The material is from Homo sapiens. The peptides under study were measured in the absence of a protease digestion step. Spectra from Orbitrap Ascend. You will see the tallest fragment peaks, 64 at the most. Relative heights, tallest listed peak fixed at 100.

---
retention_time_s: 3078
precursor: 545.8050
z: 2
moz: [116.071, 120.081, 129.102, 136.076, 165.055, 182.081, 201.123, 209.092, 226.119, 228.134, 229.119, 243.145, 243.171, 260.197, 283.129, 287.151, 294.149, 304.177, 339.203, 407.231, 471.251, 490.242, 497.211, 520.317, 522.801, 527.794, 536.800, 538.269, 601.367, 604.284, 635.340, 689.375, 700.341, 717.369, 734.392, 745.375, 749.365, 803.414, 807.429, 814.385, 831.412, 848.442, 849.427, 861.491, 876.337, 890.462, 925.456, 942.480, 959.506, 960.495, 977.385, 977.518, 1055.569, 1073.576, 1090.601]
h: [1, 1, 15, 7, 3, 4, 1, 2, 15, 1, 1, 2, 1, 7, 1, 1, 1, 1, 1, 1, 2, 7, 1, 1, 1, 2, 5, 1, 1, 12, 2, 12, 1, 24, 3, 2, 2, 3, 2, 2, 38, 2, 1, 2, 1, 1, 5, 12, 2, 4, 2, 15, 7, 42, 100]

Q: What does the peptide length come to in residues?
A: 9 amino acid residues.

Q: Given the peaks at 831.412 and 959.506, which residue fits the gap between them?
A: The residue mass of lysine (K) is 128.095, which matches the gap of 128.094.

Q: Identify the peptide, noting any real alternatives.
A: FRADNLNKL
Conf.: 99%
Runners-up: none found

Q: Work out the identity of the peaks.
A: immonium F 120.08, y2-NH3 243.17, y2 260.20, b2-NH3 287.15, b2 304.18, b8-H2O^2+ 471.25, b4 490.24, precursor-H2O^2+ 536.80, y5 601.37, b5 604.28, a6 689.38, b6-NH3 700.34, b6 717.37, a7 803.41, b7-NH3 814.39, b7 831.41, b8-NH3 942.48, b8 959.51, precursor 1090.60

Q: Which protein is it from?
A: Serine--tRNA ligase, cytoplasmic (SARS1, P49591), residues 48 to 56.

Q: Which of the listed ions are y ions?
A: y2 and y5.

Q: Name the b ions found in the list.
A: b2, b4, b5, b6, b7 and b8.